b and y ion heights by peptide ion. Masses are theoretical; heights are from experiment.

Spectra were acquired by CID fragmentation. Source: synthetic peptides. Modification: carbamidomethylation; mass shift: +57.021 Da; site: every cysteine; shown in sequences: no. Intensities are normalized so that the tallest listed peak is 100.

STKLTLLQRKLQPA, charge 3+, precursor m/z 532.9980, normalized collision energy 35
159.095	1	b_3 2+
187.108	21	y_2
189.087	2	b_2
315.166	2	y_3
317.182	3	b_3
379.245	1	b_7 2+
420.756	2	y_7 2+
428.250	2	y_4
430.266	9	b_4
443.274	2	b_8 2+
477.298	8	y_8 2+
521.324	16	b_9 2+
533.840	1	y_9 2+
556.345	2	y_5
584.364	38	y_10 2+
585.372	11	b_10 2+
640.906	100	y_11 2+
641.914	31	b_11 2+
644.398	7	b_6
704.954	69	y_12 2+
705.943	78	b_12 2+
712.446	1	y_6
754.470	3	b_13 2+
755.477	3	y_13 2+
757.482	2	b_7
840.505	3	y_7
885.540	1	b_8
953.589	1	y_8
1041.641	1	b_9
1066.673	1	y_9
1169.736	1	b_10
1280.805	1	y_11

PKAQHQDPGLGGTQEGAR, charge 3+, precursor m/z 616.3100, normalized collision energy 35
175.119	1	y_1
213.129	1	b_4 2+
216.614	1	y_4 2+
226.155	3	b_2
246.156	1	y_2
280.643	1	y_5 2+
281.658	1	b_5 2+
297.192	1	b_3
303.178	6	y_3
331.167	1	y_6 2+
345.688	4	b_6 2+
359.678	1	y_7 2+
388.188	1	y_8 2+
403.201	29	b_7 2+
425.251	2	b_4
432.220	6	y_4
444.730	3	y_9 2+
451.728	3	b_8 2+
473.241	2	y_10 2+
480.238	13	b_9 2+
521.767	100	y_11 2+
536.780	60	b_10 2+
560.279	9	y_5
562.310	7	b_5
565.291	18	b_11 2+
579.281	5	y_12 2+
593.802	6	b_12 2+
643.310	2	y_13 2+
644.326	6	b_13 2+
661.326	6	y_6
690.368	5	b_6
708.355	7	b_14 2+
711.840	10	y_14 2+
718.348	20	y_7
772.876	8	b_15 2+
775.369	65	y_8
801.387	1	b_16 2+
805.395	70	b_7
811.388	21	y_16 2+
836.906	4	b_17 2+
875.435	3	y_17 2+
888.453	6	y_9
902.448	1	b_8
945.475	5	y_10
959.469	2	b_9
1042.528	18	y_11
1072.553	3	b_10
1129.575	1	b_11
1157.555	2	y_12
1186.596	1	b_12
1285.613	1	y_13
1287.644	1	b_13

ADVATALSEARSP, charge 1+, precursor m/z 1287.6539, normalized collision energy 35
357.177	1	b_4
430.241	6	y_4
529.262	1	b_6
559.283	1	y_5
642.346	2	b_7
646.315	1	y_6
729.378	1	b_8
759.400	1	y_7
830.437	2	y_8
858.420	1	b_9
929.457	1	b_10
931.484	1	y_9
1002.521	1	y_10
1085.559	13	b_11
1101.590	100	y_11
1172.591	14	b_12
1216.617	1	y_12

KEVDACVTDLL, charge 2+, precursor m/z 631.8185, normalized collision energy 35
245.186	6	y_2
258.145	1	b_2
272.142	1	b_5 2+
352.158	1	b_6 2+
357.213	5	b_3
360.213	2	y_3
401.692	1	b_7 2+
452.216	1	b_8 2+
461.261	11	y_4
472.240	4	b_4
509.729	24	b_9 2+
543.277	23	b_5
560.329	6	y_5
566.271	100	b_10 2+
703.308	9	b_6
720.360	9	y_6
791.397	4	y_7
802.376	29	b_7
903.424	12	b_8
906.424	3	y_8
1005.492	1	y_9
1018.451	31	b_9
1131.535	12	b_10
1134.535	1	y_10

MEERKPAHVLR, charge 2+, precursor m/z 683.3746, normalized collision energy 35
261.090	1	b_2
288.203	1	y_2
298.187	1	y_5 2+
387.271	1	y_3
390.133	1	b_3
410.761	1	y_7 2+
488.812	24	y_8 2+
490.243	3	b_8 2+
524.330	2	y_4
539.777	3	b_9 2+
546.234	9	b_4
553.333	100	y_9 2+
595.367	2	y_5
596.319	6	b_10 2+
617.854	1	y_10 2+
674.329	21	b_5
692.420	16	y_6
771.382	1	b_6
820.515	19	y_7
842.419	1	b_7
976.616	1	y_8
979.478	1	b_8
1078.546	2	b_9
1105.659	1	y_9
1191.630	12	b_10
1234.702	1	y_10

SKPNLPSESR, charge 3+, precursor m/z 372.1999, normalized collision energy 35
108.571	1	b_2 2+
157.097	4	b_3 2+
175.119	6	y_1
196.100	1	y_3 2+
214.119	1	b_4 2+
216.134	16	b_2
239.616	1	y_4 2+
262.151	49	y_2
270.661	25	b_5 2+
288.143	100	y_5 2+
313.187	4	b_3
319.187	12	b_6 2+
362.703	25	b_7 2+
391.194	4	y_3
401.706	1	y_7 2+
427.224	22	b_8 2+
427.230	22	b_4
450.233	17	y_8 2+
470.740	5	b_9 2+
478.226	14	y_4
514.280	5	y_9 2+
540.314	52	b_5
575.278	37	y_5
637.367	1	b_6
688.362	1	y_6
724.399	1	b_7
853.441	1	b_8

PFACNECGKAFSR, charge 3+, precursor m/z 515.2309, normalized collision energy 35
175.119	1	y_1
240.632	1	y_4 2+
245.128	11	b_2
262.151	1	y_2
304.679	1	y_5 2+
316.166	3	b_3
333.190	2	y_6 2+
409.219	5	y_3
413.205	11	y_7 2+
476.196	2	b_4
477.727	2	y_8 2+
480.257	10	y_4
532.718	1	b_9 2+
534.748	5	y_9 2+
568.237	1	b_10 2+
590.239	1	b_5
608.352	1	y_5
614.763	23	y_10 2+
641.771	2	b_11 2+
650.282	100	y_11 2+
665.373	4	y_6
719.282	3	b_6
723.816	56	y_12 2+
825.404	2	y_7
879.312	1	b_7
936.334	1	b_8
954.446	1	y_8
1064.429	1	b_9
1068.489	1	y_9
1228.520	1	y_10

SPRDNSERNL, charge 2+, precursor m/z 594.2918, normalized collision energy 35
246.145	4	y_2
329.151	2	b_6 2+
341.193	8	b_3
402.246	80	y_3
456.220	66	b_4
471.723	83	b_8 2+
502.249	56	y_8 2+
531.289	4	y_4
550.776	28	y_9 2+
570.263	27	b_5
618.321	12	y_5
657.295	13	b_6
732.363	100	y_6
786.338	48	b_7
847.390	31	y_7

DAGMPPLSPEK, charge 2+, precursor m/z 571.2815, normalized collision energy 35
187.071	3	b_2
244.093	21	b_3
276.155	1	y_2
287.166	1	y_5 2+
373.208	2	y_3
375.133	33	b_4
384.219	5	y_7 2+
449.739	2	y_8 2+
460.240	4	y_4
472.186	1	b_5
478.250	4	y_9 2+
513.768	1	y_10 2+
670.377	1	y_6
682.323	4	b_7
767.430	100	y_7
769.355	3	b_8
866.408	1	b_9
898.470	1	y_8
955.492	3	y_9
995.450	1	b_10
1026.529	1	y_10

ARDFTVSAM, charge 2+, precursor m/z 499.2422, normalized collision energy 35
150.058	23	y_1
221.095	19	y_2
228.146	1	b_2
296.148	1	b_5 2+
308.127	38	y_3
343.172	1	b_3
345.682	1	b_6 2+
389.198	5	b_7 2+
407.196	57	y_4
424.717	61	b_8 2+
490.241	48	b_4
508.244	2	y_5
591.289	11	b_5
655.312	1	y_6
690.357	83	b_6
770.339	3	y_7
777.389	32	b_7
848.426	100	b_8

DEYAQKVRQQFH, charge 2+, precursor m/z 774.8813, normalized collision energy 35
245.077	8	b_2
303.145	12	y_2
368.169	1	b_6 2+
408.140	22	b_3
431.204	2	y_3
471.767	2	y_7 2+
479.177	18	b_4
495.754	2	b_8 2+
535.796	8	y_8 2+
559.262	5	y_4
559.783	5	b_9 2+
571.315	19	y_9 2+
607.236	7	b_5
623.812	5	b_10 2+
652.847	72	y_10 2+
697.347	42	b_11 2+
715.363	68	y_5
717.368	100	y_11 2+
735.331	7	b_6
814.432	48	y_6
834.399	29	b_7
942.527	37	y_7
990.500	20	b_8
1070.585	18	y_8
1118.559	11	b_9
1141.623	8	y_9
1246.617	29	b_10
1304.686	1	y_10
1393.686	69	b_11
1433.728	1	y_11

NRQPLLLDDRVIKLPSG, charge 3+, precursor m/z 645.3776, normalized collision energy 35
200.109	1	b_3 2+
248.635	1	b_4 2+
251.155	1	y_5 2+
260.124	29	y_3
271.151	2	b_2
305.177	1	b_5 2+
357.231	1	y_7 2+
361.719	1	b_6 2+
373.208	7	y_4
399.210	3	b_3
418.261	1	b_7 2+
435.282	21	y_8 2+
492.795	57	y_9 2+
496.263	1	b_4
501.303	5	y_5
533.288	1	b_9 2+
550.309	3	y_10 2+
606.851	3	y_11 2+
609.347	5	b_5
611.339	17	b_10 2+
614.387	8	y_6
660.873	4	b_11 2+
663.393	1	y_12 2+
713.456	2	y_7
717.415	23	b_12 2+
719.935	1	y_13 2+
722.431	4	b_6
768.461	5	y_14 2+
781.462	70	b_13 2+
832.491	3	y_15 2+
835.515	2	b_7
838.004	100	b_14 2+
869.557	1	y_8
886.531	1	b_15 2+
910.541	1	y_16 2+
950.542	55	b_8
984.584	1	y_9
1065.569	10	b_9
1099.611	1	y_10
1212.695	1	y_11
1221.670	1	b_10
1320.738	1	b_11
1325.779	1	y_12
1433.822	1	b_12

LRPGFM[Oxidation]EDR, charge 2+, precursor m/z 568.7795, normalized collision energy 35
175.119	36	y_1
270.192	39	b_2
283.616	1	y_4 2+
286.171	1	b_5 2+
290.146	75	y_2
357.150	1	y_5 2+
359.689	1	b_6 2+
367.245	1	b_3
419.188	3	y_3
424.210	2	b_7 2+
424.267	2	b_4
434.187	33	y_7 2+
481.724	1	b_8 2+
512.237	5	y_8 2+
571.335	1	b_5
713.292	3	y_5
718.370	4	b_6
770.314	2	y_6
847.413	71	b_7
867.367	100	y_7
962.440	75	b_8
1023.468	1	y_8